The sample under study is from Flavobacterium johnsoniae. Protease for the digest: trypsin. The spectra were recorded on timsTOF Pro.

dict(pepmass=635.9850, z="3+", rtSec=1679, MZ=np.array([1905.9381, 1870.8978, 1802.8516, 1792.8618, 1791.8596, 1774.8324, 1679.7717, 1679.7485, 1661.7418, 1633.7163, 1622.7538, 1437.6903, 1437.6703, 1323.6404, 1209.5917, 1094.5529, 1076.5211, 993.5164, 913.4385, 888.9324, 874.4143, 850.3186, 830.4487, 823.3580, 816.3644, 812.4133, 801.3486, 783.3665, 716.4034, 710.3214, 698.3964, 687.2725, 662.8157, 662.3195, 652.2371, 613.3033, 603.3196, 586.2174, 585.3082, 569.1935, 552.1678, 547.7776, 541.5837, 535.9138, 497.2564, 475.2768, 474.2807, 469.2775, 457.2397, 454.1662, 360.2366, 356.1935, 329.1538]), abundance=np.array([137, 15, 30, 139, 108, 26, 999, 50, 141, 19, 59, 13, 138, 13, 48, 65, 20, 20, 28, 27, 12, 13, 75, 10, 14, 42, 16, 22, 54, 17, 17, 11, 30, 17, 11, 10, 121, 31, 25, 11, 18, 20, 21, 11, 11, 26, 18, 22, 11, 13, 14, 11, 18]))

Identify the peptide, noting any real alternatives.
{"LIGGQNNDTYNIENGRK": "confident"}

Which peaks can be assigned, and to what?
internal IGGQ 356.1935 | y3 360.2366 | b5 469.2775 | y4 474.2807 | y8(2+) 497.2564 | y9(2+) 547.7776 | y5-H2O 585.3082 | y5 603.3196 | y11(2+) 662.3195 | y6-H2O 698.3964 | y12-H2O(2+) 710.3214 | y6 716.4034 | y13(2+) 783.3665 | y7 830.4487 | b9 913.4385 | y8 993.5164 | b10 1076.5211 | y9 1094.5529 | y10 1209.5917 | y11 1323.6404 | y12 1437.6703 | y14 1622.7538 | y15-H2O 1661.7418 | y15 1679.7717 | y16-H2O 1774.8324 | y16 1792.8618 | p 1905.9381